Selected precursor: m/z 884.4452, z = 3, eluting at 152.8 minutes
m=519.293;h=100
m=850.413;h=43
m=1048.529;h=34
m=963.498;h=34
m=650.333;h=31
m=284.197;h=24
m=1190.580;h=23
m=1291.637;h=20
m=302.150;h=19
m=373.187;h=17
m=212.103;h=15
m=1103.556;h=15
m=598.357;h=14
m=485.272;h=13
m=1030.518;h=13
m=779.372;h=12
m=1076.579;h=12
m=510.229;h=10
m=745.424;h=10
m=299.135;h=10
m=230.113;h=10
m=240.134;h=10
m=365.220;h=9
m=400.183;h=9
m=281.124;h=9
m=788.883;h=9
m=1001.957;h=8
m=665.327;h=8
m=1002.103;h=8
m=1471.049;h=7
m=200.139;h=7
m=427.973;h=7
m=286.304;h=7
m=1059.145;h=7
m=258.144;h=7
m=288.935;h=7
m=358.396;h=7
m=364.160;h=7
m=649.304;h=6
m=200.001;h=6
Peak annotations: 200.139 is y2-H2O | 212.103 is PN internal | 230.113 is TQ internal | 240.134 is b2-H2O | 258.144 is b2 | 281.124 is PNS-H2O internal | 299.135 is PNS internal | 302.150 is PGF internal | 365.220 is y3 | 373.187 is PGFA internal | 400.183 is PNST internal | 485.272 is b4 | 519.293 is y5 | 598.357 is b5 | 650.333 is y6 | 745.424 is b6 | 779.372 is y7 | 850.413 is y8 | 963.498 is y9 | 1030.518 is b9-H2O | 1048.529 is b9 | 1076.579 is y10
Putative IDs:
1. KEQVLFSSEPNSTQIIAEMPGFAK 90%
Modifications: none
Theoretical neutral mass: 2650.3313 Da
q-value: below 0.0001
Source protein: DNA-directed RNA polymerase subunit beta' (rpoC, Q8KG14)
Position in protein: 1078-1101
Stretches of unproven order: K1-E2, Q3-V4, S7-E9, P10-Q14, P20-G21, F22-K24

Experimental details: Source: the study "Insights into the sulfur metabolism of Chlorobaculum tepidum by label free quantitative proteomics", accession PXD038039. Sample source (organism): Chlorobaculum tepidum TLS. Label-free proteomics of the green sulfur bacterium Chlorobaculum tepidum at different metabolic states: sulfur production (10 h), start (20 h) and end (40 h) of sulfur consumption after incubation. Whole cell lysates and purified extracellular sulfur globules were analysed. Experimental condition: material: whole cell lysate; time: 40 hours post incubation. The digesting enzyme was trypsin. Fragmentation by HCD.